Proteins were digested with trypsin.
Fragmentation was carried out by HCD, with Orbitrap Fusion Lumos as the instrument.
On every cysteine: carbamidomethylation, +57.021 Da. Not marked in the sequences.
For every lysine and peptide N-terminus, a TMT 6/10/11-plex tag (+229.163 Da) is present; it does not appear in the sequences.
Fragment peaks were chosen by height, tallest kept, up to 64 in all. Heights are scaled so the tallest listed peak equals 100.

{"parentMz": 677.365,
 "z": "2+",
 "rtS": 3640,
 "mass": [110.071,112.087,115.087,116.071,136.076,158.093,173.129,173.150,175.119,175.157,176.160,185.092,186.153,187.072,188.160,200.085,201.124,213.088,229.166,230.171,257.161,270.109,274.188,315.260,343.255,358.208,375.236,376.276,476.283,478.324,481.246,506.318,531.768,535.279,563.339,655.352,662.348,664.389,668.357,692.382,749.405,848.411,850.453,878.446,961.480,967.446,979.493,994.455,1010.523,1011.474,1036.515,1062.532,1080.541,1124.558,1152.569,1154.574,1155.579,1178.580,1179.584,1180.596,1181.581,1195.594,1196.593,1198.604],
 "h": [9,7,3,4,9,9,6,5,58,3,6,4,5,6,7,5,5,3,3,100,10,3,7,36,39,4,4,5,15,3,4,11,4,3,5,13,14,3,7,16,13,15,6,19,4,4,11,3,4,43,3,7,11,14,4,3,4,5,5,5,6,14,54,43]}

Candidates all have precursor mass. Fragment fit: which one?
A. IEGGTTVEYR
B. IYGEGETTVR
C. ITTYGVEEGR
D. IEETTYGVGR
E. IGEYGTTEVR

Choice B (IYGEGETTVR).

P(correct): 99%
Marked peaks:
  112.087 imm(R-17)
  136.076 imm(Y)
  158.093 y1-17
  173.129 TV-28 internal
  175.119 y1
  187.072 GE internal
  201.124 TV internal
  230.171 cleaved tag
  257.161 y2-17
  274.188 y2
  315.260 a1
  343.255 b1
  358.208 y3-17
  375.236 y3
  476.283 y4
  478.324 a2
  506.318 b2
  563.339 b3
  662.348 y6
  664.389 a4
  668.357 parent-18^2
  692.382 b4
  749.405 b5
  848.411 y8
  850.453 a6
  878.446 b6
  961.480 b7-18
  979.493 b7
  994.455 y9-17
  1011.474 y9
  1062.532 b8-18
  1080.541 b8